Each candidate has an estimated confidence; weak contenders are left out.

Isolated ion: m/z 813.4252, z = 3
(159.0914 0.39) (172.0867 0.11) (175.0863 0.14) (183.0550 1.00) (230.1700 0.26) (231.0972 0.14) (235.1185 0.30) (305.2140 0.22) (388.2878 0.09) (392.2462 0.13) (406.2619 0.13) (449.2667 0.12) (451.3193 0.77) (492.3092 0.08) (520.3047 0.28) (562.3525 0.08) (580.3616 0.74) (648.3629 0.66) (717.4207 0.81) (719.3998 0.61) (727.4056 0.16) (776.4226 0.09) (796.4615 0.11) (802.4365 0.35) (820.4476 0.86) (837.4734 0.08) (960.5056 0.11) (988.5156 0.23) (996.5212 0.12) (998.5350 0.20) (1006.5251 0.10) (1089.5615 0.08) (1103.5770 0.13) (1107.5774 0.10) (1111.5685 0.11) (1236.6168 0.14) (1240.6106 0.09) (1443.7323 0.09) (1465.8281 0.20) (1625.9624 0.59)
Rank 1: (+304.21)-SGAQATWTEVSW(+15.99)PHEK(+304.21) [0.65]; (+304.21)-SGAQATWTEVSWP(+15.99)HEK(+304.21) [0.10]; anything else [0.25]
Neutral mass: 2437.254 Da
Peak annotations for the first candidate:
- b6, 820.4476
- y3, 717.4207
- y1, 451.3193
- y2, 580.3616
- b4, 648.3629
- b5, 719.3998
- W immonium, 159.0914
- b6-H2O, 802.4365
- internal PH, 235.1185
- b3, 520.3047
- b7-H2O, 988.5156
- intact tag, 305.2140
- y5-H2O, 998.5350
- internal TE, 231.0972
- b9, 1236.6168
- b1, 392.2462
- y6, 1103.5770
- b2, 449.2667
- y4-H2O, 796.4615
- b8, 1107.5774
- b7, 1006.5251
- y2-H2O, 562.3525
- b8-H2O, 1089.5615
- a3, 492.3092

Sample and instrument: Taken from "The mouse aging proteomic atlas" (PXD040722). Derived from Mus musculus. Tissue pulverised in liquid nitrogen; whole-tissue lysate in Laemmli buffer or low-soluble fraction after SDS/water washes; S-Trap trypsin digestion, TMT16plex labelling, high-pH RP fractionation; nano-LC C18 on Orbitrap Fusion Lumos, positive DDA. Recorded for this sample: strain: C57BL/6J; genotype: wild type; mixed in run: ages 6, 15, 24 and 30 months. The protease used was trypsin. What were the spectra measured on? Orbitrap Fusion Lumos.